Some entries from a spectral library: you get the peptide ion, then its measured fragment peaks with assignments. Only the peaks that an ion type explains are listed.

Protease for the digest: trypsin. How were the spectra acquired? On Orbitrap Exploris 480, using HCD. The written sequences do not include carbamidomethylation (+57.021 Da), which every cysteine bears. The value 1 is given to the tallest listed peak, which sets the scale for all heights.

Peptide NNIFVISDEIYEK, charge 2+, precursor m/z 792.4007
120.081; 0.091 "F immonium" / 129.102; 0.093 "y1-H2O" / 136.076; 0.066 "Y immonium" / 147.113; 0.060 "y1" / 201.098; 0.074 "a2"
212.067; 0.221 "b2-NH3" / 229.093; 1.000 "b2" / 247.144; 0.040 "int. FV" / 258.145; 0.041 "y2-H2O" / 261.160; 0.037 "int. IF"
276.155; 0.049 "y2" / 314.182; 0.059 "a3" / 325.151; 0.091 "b3-NH3" / 332.108; 0.067 "int. SDE" / 342.177; 0.513 "b3"
439.218; 0.238 "y3" / 445.193; 0.127 "int. ISDE" / 472.219; 0.062 "b4-NH3" / 489.244; 0.075 "b4" / 552.302; 0.102 "y4"
681.344; 0.085 "y5" / 796.372; 0.059 "y6" / 883.403; 0.241 "y7" / 996.488; 0.336 "y8" / 1095.556; 0.242 "y9"
1242.625; 0.376 "y10" / 1355.709; 0.052 "y11"
ID confidence: 99%

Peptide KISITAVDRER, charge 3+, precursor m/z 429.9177
173.092; 0.024 "int. TA" / 173.128; 0.190 "int. IS-CO" / 175.119; 0.139 "y1" / 201.123; 0.095 "int. IS" / 214.192; 0.024 "a2"
230.635; 0.128 "y3++" / 302.172; 0.026 "int. SIT" / 304.161; 0.025 "y2" / 373.204; 0.025 "y6++" / 423.725; 0.088 "y7++"
424.245; 0.050 "p-NH3+++" / 460.263; 0.077 "y3" / 480.267; 0.079 "y8++" / 514.778; 0.033 "y9-H2O++" / 523.783; 1.000 "y9++"
558.263; 0.047 "y4-NH3" / 571.321; 0.046 "y10-H2O++" / 580.325; 0.573 "y10++" / 657.332; 0.054 "y5-NH3" / 728.368; 0.055 "y6-NH3"
828.431; 0.028 "y7-H2O" / 829.416; 0.122 "y7-NH3" / 846.440; 0.050 "y7" / 1029.533; 0.026 "y9-NH3"
ID confidence: 99%

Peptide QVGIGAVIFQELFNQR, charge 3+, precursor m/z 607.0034
120.081; 1.000 "F immonium" / 175.119; 0.126 "y1" / 200.140; 0.102 "a2" / 228.134; 0.116 "b2" / 258.109; 0.053 "int. QE"
276.135; 0.166 "int. FQ" / 285.156; 0.063 "b3" / 303.178; 0.049 "y2" / 370.245; 0.065 "a4" / 398.240; 0.093 "b4"
400.194; 0.050 "y3-NH3" / 405.176; 0.056 "int. FQE" / 417.221; 0.212 "y3" / 438.234; 0.116 "b5-NH3" / 458.736; 0.103 "y7-H2O++"
508.289; 0.062 "b6-H2O" / 509.270; 0.152 "b6-NH3" / 526.298; 0.122 "b6" / 564.288; 0.438 "y4" / 597.372; 0.050 "a7"
625.366; 0.254 "b7" / 677.374; 0.388 "y5" / 720.443; 0.079 "b8-H2O" / 738.453; 0.135 "b8" / 806.415; 0.436 "y6"
917.447; 0.159 "y7-NH3" / 934.473; 0.282 "y7" / 1081.541; 0.221 "y8"
ID confidence: 99%